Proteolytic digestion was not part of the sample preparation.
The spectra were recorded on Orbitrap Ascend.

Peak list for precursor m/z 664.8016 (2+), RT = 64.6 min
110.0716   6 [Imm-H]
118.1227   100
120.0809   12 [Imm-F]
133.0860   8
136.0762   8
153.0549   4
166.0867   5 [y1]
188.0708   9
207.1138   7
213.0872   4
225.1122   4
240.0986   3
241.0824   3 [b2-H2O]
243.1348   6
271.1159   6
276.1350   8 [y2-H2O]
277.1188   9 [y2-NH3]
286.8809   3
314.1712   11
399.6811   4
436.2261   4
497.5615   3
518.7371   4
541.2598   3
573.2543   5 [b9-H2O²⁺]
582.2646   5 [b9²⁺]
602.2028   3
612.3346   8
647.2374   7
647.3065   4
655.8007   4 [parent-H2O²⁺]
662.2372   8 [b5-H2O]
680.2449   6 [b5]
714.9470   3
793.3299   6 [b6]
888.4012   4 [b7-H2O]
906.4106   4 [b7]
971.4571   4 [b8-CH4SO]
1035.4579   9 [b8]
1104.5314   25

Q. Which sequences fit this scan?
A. EEM(ox)HHLLEQF, probability 99%

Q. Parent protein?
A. Golgin subfamily B member 1 (GOLGB1, Q14789), residues 340 to 349.

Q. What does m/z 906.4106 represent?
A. m/z 906.4106, ion b7, the first 7 residues (EEMHHLL), charge 1+.

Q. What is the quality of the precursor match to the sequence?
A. Compared with the calculated m/z (664.8006), the error amounts to +1.5 ppm.

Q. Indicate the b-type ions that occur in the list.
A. b5, b6, b7, b8 and b9.